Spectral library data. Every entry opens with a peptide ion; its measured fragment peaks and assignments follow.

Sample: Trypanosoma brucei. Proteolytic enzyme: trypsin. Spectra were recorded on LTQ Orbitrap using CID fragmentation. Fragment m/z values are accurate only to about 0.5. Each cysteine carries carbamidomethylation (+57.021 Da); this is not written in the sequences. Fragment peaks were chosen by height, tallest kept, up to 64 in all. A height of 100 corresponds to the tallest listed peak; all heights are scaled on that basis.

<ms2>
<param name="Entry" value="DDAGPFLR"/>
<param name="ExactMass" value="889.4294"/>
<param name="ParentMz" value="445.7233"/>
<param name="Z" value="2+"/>
<MZ>147.0 175.2 184.9 186.0 202.4 213.0 231.1 232.1 266.8 273.8 288.3 302.0 309.1 326.9 331.0 331.9 341.0 342.0 353.8 359.2 360.1 371.9 379.2 385.8 387.1 388.1 388.9 395.4 397.2 400.2 401.5 405.0 407.9 408.9 416.4 419.3 420.9 422.4 424.5 427.4 428.1 429.0 430.2 432.0 433.6 435.5 436.7 437.4 501.0 532.3 533.3 539.0 555.3 569.4 589.3 590.4 602.9 656.3 660.5 661.6 698.3 716.3 717.6 726.1</MZ>
<I>5 10 19 4 5 3 29 3 6 8 6 37 3 4 8 7 41 7 5 51 7 6 4 4 4 8 5 6 5 5 5 3 8 3 10 5 4 4 11 9 50 20 14 6 17 14 69 13 5 100 17 5 3 5 88 19 5 4 79 9 6 11 4 8</I>
<label>"" "y1" "" "" "" "" "b2" "" "" "" "y2" "b3" "" "" "" "" "" "" "" "b4" "b4 isotope" "" "" "" "" "" "" "" "" "" "" "" "" "" "" "" "" "" "" "" "" "" "" "" "" "y3" "prec-H2O++" "" "" "y4" "y4 isotope" "" "" "" "y5" "y5 isotope" "" "" "y6" "y6 isotope" "b7-H2O" "b7" "" ""</label>
</ms2>
Estimated probability: 99%

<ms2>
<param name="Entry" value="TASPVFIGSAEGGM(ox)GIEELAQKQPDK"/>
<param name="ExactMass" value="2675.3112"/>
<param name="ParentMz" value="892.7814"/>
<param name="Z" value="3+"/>
<MZ>438.3 456.4 457.2 544.3 583.3 585.3 603.3 641.3 672.4 678.6 698.3 699.5 716.3 717.3 741.4 755.4 759.4 768.9 773.4 780.4 781.1 785.6 798.1 800.7 806.7 808.4 809.1 814.1 823.7 829.6 830.6 835.7 836.5 860.6 865.8 872.3 873.7 874.5 908.8 949.2 952.7 972.2 981.2 982.2 991.0 991.7 1029.7 1037.8 1042.5 1047.5 1060.5 1061.6 1079.2 1102.3 1111.3 1112.1 1152.9 1160.5 1161.2 1200.5 1209.4 1252.9 1253.7 1265.9</MZ>
<I>2 2 2 2 1 3 2 1 2 2 10 2 6 2 2 2 1 2 2 3 2 4 1 7 100 3 22 2 3 54 1 76 2 1 12 3 26 1 2 6 26 4 100 2 3 6 2 38 2 2 2 1 2 3 40 1 4 5 3 1 54 25 3 2</I>
<label>"" "" "" "" "" "b6-H2O" "" "" "" "" "b7-H2O" "b7-H2O isotope" "b7" "b7 isotope" "" "b8-H2O" "" "" "b8" "y14++" "" "" "" "" "y23+++" "" "y15++" "" "" "" "" "y24+++" "" "" "" "" "y16++" "" "" "" "y18++" "" "y19++" "" "" "" "" "y20++" "" "" "" "" "" "" "y21++" "" "" "y22++" "" "" "y23++" "y24++" "" ""</label>
</ms2>
Estimated probability: 99%

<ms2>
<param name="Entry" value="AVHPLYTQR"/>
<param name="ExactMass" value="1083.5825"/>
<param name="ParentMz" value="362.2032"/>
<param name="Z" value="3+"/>
<MZ>136.1 143.1 171.1 193.8 202.7 210.1 223.1 229.9 235.0 245.8 247.9 284.0 284.7 286.0 290.3 293.8 298.2 299.7 302.5 303.3 304.1 308.1 315.8 318.2 325.2 327.2 327.9 331.2 332.7 339.4 340.8 341.5 344.2 345.0 346.0 350.4 352.6 353.7 356.2 380.4 389.7 391.9 399.1 404.3 405.3 412.5 430.8 440.0 448.9 449.8 457.9 463.5 468.8 476.8 498.4 507.3 518.5 522.7 549.4 567.2 662.5 663.4 681.7 759.3</MZ>
<I>2 9 6 2 8 6 2 4 3 16 7 5 2 5 4 3 2 100 2 8 3 5 3 5 2 24 6 3 4 3 6 11 21 11 4 16 6 2 6 34 2 9 4 27 2 2 2 36 68 2 23 5 2 2 7 6 4 2 7 6 5 2 3 3</I>
<label>"imm(Y)" "a2" "b2" "" "y3++" "" "" "" "" "" "" "" "" "" "" "" "" "y7-H2O+++" "" "y2" "" "b3" "" "" "" "" "" "" "" "" "y5++" "b6++" "" "" "" "" "" "" "" "y6-H2O++" "" "b7++" "" "y3" "" "" "" "" "y7-H2O++" "" "y7++" "" "" "" "" "y8++" "b5" "" "" "y4" "" "" "" ""</label>
</ms2>
Estimated probability: 99%

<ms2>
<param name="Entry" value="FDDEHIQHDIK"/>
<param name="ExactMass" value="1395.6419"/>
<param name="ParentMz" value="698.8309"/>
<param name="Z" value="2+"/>
<MZ>253.2 260.2 375.2 445.9 494.2 495.0 501.2 502.0 510.3 512.4 513.3 546.7 553.0 556.6 558.9 567.9 569.2 569.9 612.0 616.3 617.3 622.3 623.4 625.7 626.4 631.8 634.6 640.3 641.5 644.4 645.4 658.4 660.2 663.1 667.8 670.9 680.4 681.2 682.1 686.5 688.4 689.7 690.4 729.4 753.5 757.3 758.4 760.2 855.6 867.2 875.4 885.2 890.0 890.7 891.7 988.5 1022.4 1023.3 1119.3 1136.8 1137.5 1138.4 1250.4 1251.5</MZ>
<I>8 29 9 6 8 9 16 13 18 18 6 4 5 5 12 83 43 18 28 14 5 13 14 67 29 4 11 26 9 14 8 6 7 4 6 7 12 38 10 7 5 10 6 6 17 29 12 8 5 5 9 31 6 17 6 9 12 7 9 8 100 47 27 16</I>
<label>"" "y2" "y3" "y7++" "y4-H2O" "" "" "" "y8++" "y4" "y4 isotope" "" "" "" "y9-H2O++" "y9++" "b9++" "" "" "y10-H2O++ or a5" "" "y5-H2O" "y5-NH3" "y10++ or b10++" "" "" "" "y5" "y5 isotope" "b5" "" "" "" "" "" "" "" "" "" "" "" "prec-H2O++" "" "a6" "y6" "b6" "b6 isotope" "" "" "" "" "b7" "" "y7" "y7 isotope" "" "b8" "b8 isotope" "" "" "b9" "b9 isotope" "b10" "b10 isotope"</label>
</ms2>
Estimated probability: 99%